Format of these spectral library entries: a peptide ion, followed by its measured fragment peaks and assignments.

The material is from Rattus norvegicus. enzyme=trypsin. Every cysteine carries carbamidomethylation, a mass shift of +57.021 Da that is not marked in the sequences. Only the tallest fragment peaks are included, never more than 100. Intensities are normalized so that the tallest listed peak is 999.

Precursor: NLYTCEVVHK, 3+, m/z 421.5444
872.43 [44] <y7>
771.38 [96] <y6>
611.35 [99] <y5>
593.34 [49] <y5-H2O>
570.37 [19]
490.20 [34] <int. TCEV>
482.31 [77] <y4>
465.24 [35] <int. EVVH>
440.94 [37]
436.72 [62] <y7^2>
391.20 [30] <b3>
391.13 [55] <int. TCE>
389.15 [54] <int. CEV>
386.19 [60] <y6^2>
383.24 [172] <y3>
365.23 [39] <y3-H2O>
357.14 [137]
336.20 [52] <int. VVH>
329.15 [57]
310.18 [55]
307.10 [35]
292.05 [134]
291.04 [57]
290.08 [65]
287.14 [131]
284.17 [383] <y2>
283.08 [46]
266.16 [212] <y2-H2O>
265.12 [41]
262.08 [82]
260.20 [52]
259.14 [18]
257.06 [188]
255.14 [50]
249.16 [42]
246.15 [18]
246.11 [96]
245.13 [378]
245.10 [67]
244.10 [27]
237.13 [195]
237.12 [148]
230.11 [35]
228.13 [81] <b2>
227.05 [45]
220.11 [52]
213.12 [35]
210.02 [147]
209.14 [40]
201.12 [36]
200.14 [477] <a2>
199.07 [18]
192.10 [221]
183.11 [239]
175.12 [37]
171.08 [55]
166.09 [55]
166.06 [71]
156.08 [130]
155.12 [179]
147.11 [169] <y1>
146.06 [145]
145.10 [19]
141.10 [162]
138.09 [44]
138.05 [32]
136.08 [999] <imm. Y>
133.04 [113] <imm. C(cam)>
130.09 [145] <y1-NH3>
130.05 [42]
129.10 [201] <y1-H2O>
126.06 [53]
120.08 [188]
119.08 [146]
119.05 [69]
116.07 [56]
116.02 [61]
114.07 [76]
113.11 [40]
110.07 [580] <imm. H>
102.06 [122] <imm. E>
101.07 [30]
Assignment confidence: 0.99

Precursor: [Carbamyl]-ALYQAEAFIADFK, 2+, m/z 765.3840
593.33 [105] <y5>
480.24 [281] <y4>
409.21 [71] <y3>
391.20 [141] <b3>
383.16 [130]
294.18 [342] <y2>
292.13 [247] <int. YQ>
272.12 [106] <int. AEA>
259.10 [218]
249.16 [148]
228.13 [520] <b2>
201.09 [120] <int. AE>
181.10 [149]
178.05 [98]
149.06 [160]
147.11 [164] <y1>
136.08 [999] <imm. Y>
130.09 [117] <y1-NH3>
130.05 [228]
129.10 [120] <y1-H2O>
120.08 [231] <imm. F>
115.05 [167] <b1>
101.07 [112] <imm. Q>
Assignment confidence: 0.85